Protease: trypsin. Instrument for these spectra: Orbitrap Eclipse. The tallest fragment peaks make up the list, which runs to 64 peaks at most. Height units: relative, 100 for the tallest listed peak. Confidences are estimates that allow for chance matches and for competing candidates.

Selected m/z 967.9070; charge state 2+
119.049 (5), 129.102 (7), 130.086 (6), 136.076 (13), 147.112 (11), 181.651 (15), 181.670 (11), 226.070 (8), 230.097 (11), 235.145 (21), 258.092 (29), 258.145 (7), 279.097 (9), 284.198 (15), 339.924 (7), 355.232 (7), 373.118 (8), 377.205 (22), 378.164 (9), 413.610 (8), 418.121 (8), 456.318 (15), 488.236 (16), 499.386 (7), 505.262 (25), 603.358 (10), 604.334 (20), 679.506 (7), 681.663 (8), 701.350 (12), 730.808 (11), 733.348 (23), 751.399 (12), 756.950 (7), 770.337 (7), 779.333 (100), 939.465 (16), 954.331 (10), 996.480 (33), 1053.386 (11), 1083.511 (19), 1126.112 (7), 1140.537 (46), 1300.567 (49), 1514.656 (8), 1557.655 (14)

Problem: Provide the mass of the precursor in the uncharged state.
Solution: The neutral mass is 1933.799 Da, from (m/z − 1.00728) × 2.

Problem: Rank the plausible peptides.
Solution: VYDPC[+57.0215]C[+57.0215]GSGGMFVQTEK
Conf.: 99%

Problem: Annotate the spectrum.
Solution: 129.102 = y1-H2O, 130.086 = y1-NH3, 136.076 = imm. Y, 147.112 = y1, 230.097 = internal PC[+57.0215]-CO, 235.145 = a2, 258.092 = internal PC[+57.0215], 258.145 = y2-H2O, 279.097 = internal YD, 373.118 = internal DPC[+57.0215], 377.205 = y3, 378.164 = b3, 418.121 = internal PC[+57.0215]C[+57.0215], 488.236 = y4-NH3, 505.262 = y4, 604.334 = y5, 730.808 = y13++, 751.399 = y6, 770.337 = y14-H2O++, 779.333 = y14++, 939.465 = y8, 996.480 = y9, 1053.386 = b10, 1083.511 = y10, 1140.537 = y11, 1300.567 = y12, 1557.655 = y14

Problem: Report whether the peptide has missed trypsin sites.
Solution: The peptide contains none.

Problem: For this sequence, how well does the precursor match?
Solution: m/z calculated: 967.9077. Resulting error: -0.7 ppm.

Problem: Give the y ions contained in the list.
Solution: y1, y3, y4, y5, y6, y8, y9, y10, y11, y12, y13 and y14.